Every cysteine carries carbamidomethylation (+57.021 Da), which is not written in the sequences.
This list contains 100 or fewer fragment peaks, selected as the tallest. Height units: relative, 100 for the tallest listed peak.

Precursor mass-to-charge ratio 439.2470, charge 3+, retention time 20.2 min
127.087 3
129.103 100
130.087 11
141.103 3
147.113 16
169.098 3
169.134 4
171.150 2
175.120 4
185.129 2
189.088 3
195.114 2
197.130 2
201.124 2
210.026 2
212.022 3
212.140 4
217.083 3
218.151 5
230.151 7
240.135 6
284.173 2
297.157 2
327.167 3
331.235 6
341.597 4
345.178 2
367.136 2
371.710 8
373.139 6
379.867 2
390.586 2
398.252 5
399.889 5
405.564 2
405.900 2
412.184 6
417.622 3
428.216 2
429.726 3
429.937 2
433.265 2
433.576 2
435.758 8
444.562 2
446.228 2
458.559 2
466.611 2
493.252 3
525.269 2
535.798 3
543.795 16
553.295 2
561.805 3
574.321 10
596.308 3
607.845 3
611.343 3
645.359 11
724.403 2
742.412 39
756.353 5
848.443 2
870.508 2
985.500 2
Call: TKSEKPAGADLAK
Estimated probability: 99%
Could also be: none
Modifications: none; Precursor mass error: +3.7 ppm; Protein match: Elongin-A (ELOA, Q14241); Organism: Homo sapiens
Labelled peaks:
129.103: y1-H2O
130.087: y1-NH3
141.103: int. PA-CO
147.113: y1
169.098: int. PA
185.129: int. LA
189.088: int. SE-CO
201.124: y2-NH3
212.140: b2-H2O
217.083: int. SE
218.151: y2
230.151: b2
297.157: int. PAGA
327.167: int. KSE-H2O
331.235: y3
345.178: int. KSE
371.710: b7²⁺
405.564: y12³⁺
405.900: y12³⁺ isotope
412.184: int. PAGAD
428.216: b4-H2O
433.576: prec-NH3³⁺
435.758: y9²⁺
446.228: b4
493.252: b10²⁺
525.269: int. PAGADL
543.795: y11²⁺
574.321: b5
607.845: y12²⁺
645.359: y7
724.403: b7-H2O
742.412: b7
870.508: y9
985.500: b10

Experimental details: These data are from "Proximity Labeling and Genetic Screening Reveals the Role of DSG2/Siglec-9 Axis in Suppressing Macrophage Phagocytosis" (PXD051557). Biological source: Homo sapiens. Sample conditions: strain: A375 melanoma cell line; material: cells; extract: streptavidin enrichment of biotinylated proteins. Digestion of the proteins employed trypsin. Data were collected with HCD fragmentation on Q Exactive.